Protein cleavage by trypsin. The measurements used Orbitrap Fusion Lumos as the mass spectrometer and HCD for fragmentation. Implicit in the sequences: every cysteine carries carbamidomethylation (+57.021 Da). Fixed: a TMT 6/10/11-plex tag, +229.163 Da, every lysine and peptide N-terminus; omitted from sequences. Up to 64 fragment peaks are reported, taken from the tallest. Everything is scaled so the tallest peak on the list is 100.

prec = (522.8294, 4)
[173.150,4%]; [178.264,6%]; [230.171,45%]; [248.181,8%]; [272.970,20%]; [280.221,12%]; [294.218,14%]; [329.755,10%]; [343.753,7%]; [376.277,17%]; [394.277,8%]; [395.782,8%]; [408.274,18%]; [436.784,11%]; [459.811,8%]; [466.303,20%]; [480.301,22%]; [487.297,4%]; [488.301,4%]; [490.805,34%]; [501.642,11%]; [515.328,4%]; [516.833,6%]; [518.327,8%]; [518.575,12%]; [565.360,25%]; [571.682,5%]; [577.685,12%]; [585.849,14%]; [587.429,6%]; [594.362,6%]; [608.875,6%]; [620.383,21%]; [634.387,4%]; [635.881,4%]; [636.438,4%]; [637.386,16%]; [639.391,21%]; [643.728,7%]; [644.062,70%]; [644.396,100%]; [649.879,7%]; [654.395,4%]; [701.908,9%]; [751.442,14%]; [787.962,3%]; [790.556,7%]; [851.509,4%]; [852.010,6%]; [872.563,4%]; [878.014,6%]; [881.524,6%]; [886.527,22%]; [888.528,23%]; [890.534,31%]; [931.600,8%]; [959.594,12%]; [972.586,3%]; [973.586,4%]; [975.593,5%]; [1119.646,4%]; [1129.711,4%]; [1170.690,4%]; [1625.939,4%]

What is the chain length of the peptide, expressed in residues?
11 residues long.

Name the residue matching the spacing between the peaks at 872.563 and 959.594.
That is a gap of 87.031, so it matches serine (S) (residue mass 87.032).

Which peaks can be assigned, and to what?
376.277 y(1), 790.556 y(3), 395.782 y(3)++, 459.811 y(4)++, 516.833 y(5)++, 1129.711 y(6), 565.360 y(6)++, 608.875 y(7)++, 637.386 y(8)++, 701.908 y(9)++, 751.442 y(10)++, 587.429 b(1), 294.218 b(1)++, 343.753 b(2)++, 408.274 b(3)++, 872.563 b(4), 436.784 b(4)++, 959.594 b(5), 480.301 b(5)++, 1170.690 b(7), 585.849 b(7)++, 649.879 b(8)++, 571.682 b(10)+++, 931.600 a(5), 518.327 parent-H2O++++, 518.575 parent-NH3++++, 230.171 tag ion

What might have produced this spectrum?
KVEGSPNQGKK (high, 99%)

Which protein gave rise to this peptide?
Ribosome-binding protein 1 (I79_001876, G3GVX1), residues 676 to 686 (other genes whose proteins hold it: 3).

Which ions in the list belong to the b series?
b1, b2, b3, b4, b5, b7, b8 and b10.